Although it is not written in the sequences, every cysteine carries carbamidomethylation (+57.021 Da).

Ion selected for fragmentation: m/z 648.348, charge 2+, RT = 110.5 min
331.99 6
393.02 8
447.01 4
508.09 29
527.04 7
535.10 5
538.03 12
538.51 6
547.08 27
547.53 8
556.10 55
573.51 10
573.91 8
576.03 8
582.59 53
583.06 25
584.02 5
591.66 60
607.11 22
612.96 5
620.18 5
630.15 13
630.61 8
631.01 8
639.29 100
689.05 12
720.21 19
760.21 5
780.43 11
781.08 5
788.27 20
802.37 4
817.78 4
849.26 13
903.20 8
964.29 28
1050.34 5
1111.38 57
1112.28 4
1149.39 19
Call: ALFDELVDFVK (prob. 99%)
Modifications: none; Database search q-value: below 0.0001; Neutral mass: 1294.681 Da; Stretches of unproven order: A1-L2
Peaks accounted for:
y3	393.02
y4	508.09
y5	607.11
y6	720.21
y7	849.26
y8	964.29
y9	1111.38
y9++	556.10
b3	331.99
b4	447.01
b5	576.03
b6	689.05
b7	788.27
b8	903.20
b9	1050.34
b10	1149.39
y9-H2O++	547.08
a7	760.21
p-H2O++	639.29
y9 isotope	1112.28

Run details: Material from Rhizobium cf. leguminosarum was analysed. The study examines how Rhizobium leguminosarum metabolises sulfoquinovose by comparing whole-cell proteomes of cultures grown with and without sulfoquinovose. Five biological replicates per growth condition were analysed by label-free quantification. The sample: material: whole cell lysate; treatment: sulfoquinovose. Digested with trypsin. Mass spectrometer: LTQ Orbitrap Elite. Fragmentation method: CID. The fragment scans are low resolution (about ±0.5 m/z).